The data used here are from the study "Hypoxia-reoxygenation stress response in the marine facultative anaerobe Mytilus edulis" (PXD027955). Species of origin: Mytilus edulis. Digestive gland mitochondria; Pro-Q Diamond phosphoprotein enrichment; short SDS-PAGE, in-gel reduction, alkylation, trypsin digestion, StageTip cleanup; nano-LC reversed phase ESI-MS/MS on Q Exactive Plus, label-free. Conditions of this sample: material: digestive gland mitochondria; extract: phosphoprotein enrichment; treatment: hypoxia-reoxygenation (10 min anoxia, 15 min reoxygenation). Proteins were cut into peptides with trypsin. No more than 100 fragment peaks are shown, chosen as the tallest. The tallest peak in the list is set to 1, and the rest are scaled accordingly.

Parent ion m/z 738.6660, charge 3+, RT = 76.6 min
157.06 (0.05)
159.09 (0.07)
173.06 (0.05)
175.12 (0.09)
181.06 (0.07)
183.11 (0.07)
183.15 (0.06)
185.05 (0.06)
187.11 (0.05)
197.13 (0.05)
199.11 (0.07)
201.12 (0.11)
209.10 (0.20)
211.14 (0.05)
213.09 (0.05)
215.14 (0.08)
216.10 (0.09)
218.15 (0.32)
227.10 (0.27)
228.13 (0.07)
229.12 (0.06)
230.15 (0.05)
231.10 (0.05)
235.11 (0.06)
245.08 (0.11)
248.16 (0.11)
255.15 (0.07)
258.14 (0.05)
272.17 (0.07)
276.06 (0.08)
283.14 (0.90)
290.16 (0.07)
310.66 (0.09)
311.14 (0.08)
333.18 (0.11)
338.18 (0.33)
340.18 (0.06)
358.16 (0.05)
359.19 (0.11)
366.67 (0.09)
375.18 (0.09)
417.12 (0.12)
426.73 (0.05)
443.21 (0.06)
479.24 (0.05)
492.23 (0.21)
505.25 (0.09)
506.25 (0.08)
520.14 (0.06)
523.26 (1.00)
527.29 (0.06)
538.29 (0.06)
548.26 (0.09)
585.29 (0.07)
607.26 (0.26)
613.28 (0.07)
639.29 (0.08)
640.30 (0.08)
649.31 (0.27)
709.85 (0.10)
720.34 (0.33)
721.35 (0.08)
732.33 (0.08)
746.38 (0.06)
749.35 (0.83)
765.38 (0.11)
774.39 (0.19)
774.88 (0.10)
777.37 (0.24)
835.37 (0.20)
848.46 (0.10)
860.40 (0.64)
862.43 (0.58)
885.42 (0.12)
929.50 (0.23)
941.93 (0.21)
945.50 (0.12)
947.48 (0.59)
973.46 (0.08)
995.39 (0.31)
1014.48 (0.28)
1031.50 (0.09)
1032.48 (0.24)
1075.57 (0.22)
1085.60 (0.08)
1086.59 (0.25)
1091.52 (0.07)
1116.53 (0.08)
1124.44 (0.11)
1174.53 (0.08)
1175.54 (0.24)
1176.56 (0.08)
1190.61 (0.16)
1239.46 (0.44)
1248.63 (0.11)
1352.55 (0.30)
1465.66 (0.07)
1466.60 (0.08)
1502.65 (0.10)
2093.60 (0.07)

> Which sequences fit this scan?
HAVTNPEILDEC[Carbamidomethyl]DIDDETK
Estimated confidence: firm, 99%
Other contenders: none close

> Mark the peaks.
209.10 (b2), 230.15 (y2-H2O), 248.16 (y2), 290.16 (b3-H2O), 310.66 (b6++), 340.18 (int. PEI), 358.16 (int. LDE), 359.19 (y3-H2O), 366.67 (b7-NH3++), 375.18 (b7++), 492.23 (y4), 505.25 (b5-H2O), 520.14 (int. DEC[Carbamidomethyl]D), 523.26 (b5), 607.26 (y5), 720.34 (y6), 732.33 (b7-NH3), 749.35 (b7), 835.37 (y7), 862.43 (b8), 995.39 (y8), 1124.44 (y9), 1239.46 (y10), 1352.55 (y11)

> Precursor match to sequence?
The computed m/z is 738.6671; the error is therefore -1.5 ppm.

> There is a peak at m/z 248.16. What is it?
Ion y2 is the peak at m/z 248.16: the last 2 residues (TK), charge 1+.

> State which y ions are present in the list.
y2, y4, y5, y6, y7, y8, y9, y10 and y11.

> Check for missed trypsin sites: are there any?
Zero missed sites.